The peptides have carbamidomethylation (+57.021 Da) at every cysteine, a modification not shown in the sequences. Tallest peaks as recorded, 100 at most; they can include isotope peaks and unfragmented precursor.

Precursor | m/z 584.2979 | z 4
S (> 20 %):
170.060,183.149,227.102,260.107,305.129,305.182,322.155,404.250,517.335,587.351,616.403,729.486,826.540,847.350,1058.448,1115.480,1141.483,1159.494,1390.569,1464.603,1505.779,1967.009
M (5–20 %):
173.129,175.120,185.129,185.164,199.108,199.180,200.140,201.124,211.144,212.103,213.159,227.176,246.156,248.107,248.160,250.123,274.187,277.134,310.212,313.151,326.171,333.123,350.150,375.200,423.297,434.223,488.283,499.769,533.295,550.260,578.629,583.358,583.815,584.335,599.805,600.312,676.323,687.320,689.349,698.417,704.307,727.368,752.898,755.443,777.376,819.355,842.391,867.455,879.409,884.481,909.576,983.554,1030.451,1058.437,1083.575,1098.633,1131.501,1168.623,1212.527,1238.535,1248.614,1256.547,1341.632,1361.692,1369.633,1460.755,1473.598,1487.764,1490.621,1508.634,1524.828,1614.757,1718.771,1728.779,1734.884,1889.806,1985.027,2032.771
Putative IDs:
* WYPEVSHHCPNTPIVLVGTK (confidence 99%)
Modified residues: only the fixed ones | Chemical formula: C107H160N28O29S | Calculated mass: 2333.1627 Da | Precursor mass error: -0.1 ppm | Explained intensity: 36% | Cleavages seen: 8 of 19 | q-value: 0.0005 | Source protein: Ras-related C3 botulinum toxin substrate 1 (NEMVEDRAFT_v1g244319, A7SCK6) | Observed mass: 2333.162 Da | Order not fixed by the main ion series: W1-Y2, P3-T12, T19-K20
What each peak is: 248.160 y2; 305.182 y3; 310.212 internal PIV; 313.151 internal PNT; 322.155 a2; 326.171 internal PEV; 350.150 b2; 404.250 y4; 423.297 internal PIVL; 517.335 y5; 550.260 internal PEVSH; 616.403 y6; 687.320 internal PEVSHH; 729.486 y7; 826.540 y8; 909.576 y9-H2O; 1390.569 b11-NH3; 1490.621 b12-H2O; 1508.634 b12; 1718.771 b14; 1967.009 y18-H2O; 1985.027 y18

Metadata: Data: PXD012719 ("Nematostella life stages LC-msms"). Taxon: Nematostella vectensis. Proteins were proteolysed with trypsin. MS instrument: Q Exactive. Charge deconvolution was applied to those fragments whose charge was readable.